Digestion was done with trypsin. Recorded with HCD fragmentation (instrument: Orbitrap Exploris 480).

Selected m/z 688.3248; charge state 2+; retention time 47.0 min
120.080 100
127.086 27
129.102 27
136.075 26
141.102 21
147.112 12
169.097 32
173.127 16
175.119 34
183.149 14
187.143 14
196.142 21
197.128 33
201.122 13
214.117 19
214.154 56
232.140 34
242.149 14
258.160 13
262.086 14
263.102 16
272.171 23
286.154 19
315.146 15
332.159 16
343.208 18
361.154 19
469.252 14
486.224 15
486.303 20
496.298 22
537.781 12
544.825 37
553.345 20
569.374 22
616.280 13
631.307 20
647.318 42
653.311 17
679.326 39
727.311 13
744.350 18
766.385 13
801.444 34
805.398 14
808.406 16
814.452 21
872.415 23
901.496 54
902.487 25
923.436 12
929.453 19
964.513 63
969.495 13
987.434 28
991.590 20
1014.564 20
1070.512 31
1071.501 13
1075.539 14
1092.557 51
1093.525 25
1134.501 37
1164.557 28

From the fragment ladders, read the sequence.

Taking the precursor at m/z 688.3248 with its charge of 2+, we get a neutral mass of 1374.635 Da.

Reading the y ions from the C-terminus, with water plus a proton (19.018) as the start:
y1 175.119: +156.101 = R
y3 469.252: +294.133 = maybe F + F
y4 616.280: +147.028 = M(+15.99)
y5 744.350: +128.070 = Q
y6 872.415: +128.065 = Q
y7 987.434: +115.019 = D
y8 1134.501: +147.067 = F
From the final y ion to the full peptide (MH+): 241.14 = possibly L/I + Q

The steps fix [241.14]FDQQM(ox)[294.133]R, where a mass stands for residues that they leave open.

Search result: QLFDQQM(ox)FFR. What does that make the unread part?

- QL: calculated 241.143, observed 241.14
- FF: calculated 294.137, observed 294.133
The whole peptide comes to 1374.639 Da, against 1374.635 measured.

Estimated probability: 0.99
Marked peaks: 175.12 -> y1, 469.25 -> y3, 616.28 -> y4, 744.35 -> y5, 872.42 -> y6, 987.43 -> y7, 1134.50 -> y8, 242.15 -> b2, 727.31 -> y5-NH3, 808.41 -> y6-CH4SO, 923.44 -> y7-CH4SO, 214.15 -> a2, 679.33 -> prec-H2O(2+), 120.08 -> Imm-F